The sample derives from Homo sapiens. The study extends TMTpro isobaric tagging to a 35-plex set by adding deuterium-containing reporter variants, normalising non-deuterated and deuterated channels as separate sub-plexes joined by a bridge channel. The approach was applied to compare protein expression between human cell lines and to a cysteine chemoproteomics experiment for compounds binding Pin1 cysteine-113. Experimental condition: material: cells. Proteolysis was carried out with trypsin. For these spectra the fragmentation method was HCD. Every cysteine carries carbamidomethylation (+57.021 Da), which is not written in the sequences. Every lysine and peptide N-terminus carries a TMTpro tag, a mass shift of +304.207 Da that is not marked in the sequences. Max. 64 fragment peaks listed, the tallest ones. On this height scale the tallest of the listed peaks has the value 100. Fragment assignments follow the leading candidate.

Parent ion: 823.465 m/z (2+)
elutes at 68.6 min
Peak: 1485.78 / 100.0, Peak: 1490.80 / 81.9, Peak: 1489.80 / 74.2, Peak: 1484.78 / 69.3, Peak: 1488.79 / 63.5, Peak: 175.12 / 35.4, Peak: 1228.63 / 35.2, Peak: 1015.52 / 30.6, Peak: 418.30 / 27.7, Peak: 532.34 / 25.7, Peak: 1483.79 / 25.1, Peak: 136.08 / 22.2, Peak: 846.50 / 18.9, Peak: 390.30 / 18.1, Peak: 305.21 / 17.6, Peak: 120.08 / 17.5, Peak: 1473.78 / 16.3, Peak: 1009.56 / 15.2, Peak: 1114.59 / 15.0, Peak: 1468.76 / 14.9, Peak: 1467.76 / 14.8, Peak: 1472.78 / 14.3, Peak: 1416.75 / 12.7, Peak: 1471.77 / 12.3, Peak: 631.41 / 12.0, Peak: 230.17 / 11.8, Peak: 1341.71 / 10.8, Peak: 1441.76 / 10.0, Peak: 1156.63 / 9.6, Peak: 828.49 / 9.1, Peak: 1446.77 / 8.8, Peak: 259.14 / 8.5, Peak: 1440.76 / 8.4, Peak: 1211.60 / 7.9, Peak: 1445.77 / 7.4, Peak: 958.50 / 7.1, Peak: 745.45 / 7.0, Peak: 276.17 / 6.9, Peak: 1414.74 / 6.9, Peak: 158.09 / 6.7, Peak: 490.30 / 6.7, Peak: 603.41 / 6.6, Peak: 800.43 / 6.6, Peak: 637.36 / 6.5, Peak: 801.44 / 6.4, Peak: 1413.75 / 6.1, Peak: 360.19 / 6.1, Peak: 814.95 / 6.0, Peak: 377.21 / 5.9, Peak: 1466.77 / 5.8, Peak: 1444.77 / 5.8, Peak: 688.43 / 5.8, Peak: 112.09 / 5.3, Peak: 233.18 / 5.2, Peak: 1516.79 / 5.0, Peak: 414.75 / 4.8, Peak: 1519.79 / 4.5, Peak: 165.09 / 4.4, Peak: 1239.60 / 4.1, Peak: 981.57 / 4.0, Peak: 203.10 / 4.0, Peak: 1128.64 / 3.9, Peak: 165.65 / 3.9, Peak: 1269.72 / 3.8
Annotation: 175.12 y1 +R, 276.17 y2 +T, 377.21 y3 +T, 490.30 y4 +L, 637.36 y5 +F, 800.43 y6 +Y, 958.50 y8 +GT, 1015.52 y9 +G, 1114.59 y10 +V, 1228.63 y11 +N, 418.30 b1 +L, 532.34 b2 +N, 631.41 b3 +V, 688.43 b4 +G, 745.45 b5 +G, 846.50 b6 +T, 1009.56 b7 +Y, 1156.63 b8 +F, 1269.72 b9 +L, 158.09 y1-NH3, 259.14 y2-NH3, 360.19 y3-NH3, 1211.60 y11-NH3, 828.49 b6-H2O, 390.30 a1, 603.41 a3, 1128.64 a8, 814.95 parent-NH3++, 112.09 imm(R-NH3), 120.08 imm(F), 136.08 imm(Y), 305.21 tag ion
Candidate: LNVGGTYFLTTR (confident)
PTMs: only the fixed ones
Theoretical neutral mass: 1644.9160 Da
Share of listed intensity explained: 40%
Cleavages seen: 11 of 11
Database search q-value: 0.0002
Source protein: BTB/POZ domain-containing protein KCTD5 (KCTD5, Q9NXV2)
Precursor neutral mass: 1644.915 Da
Residues whose order the peaks leave open: none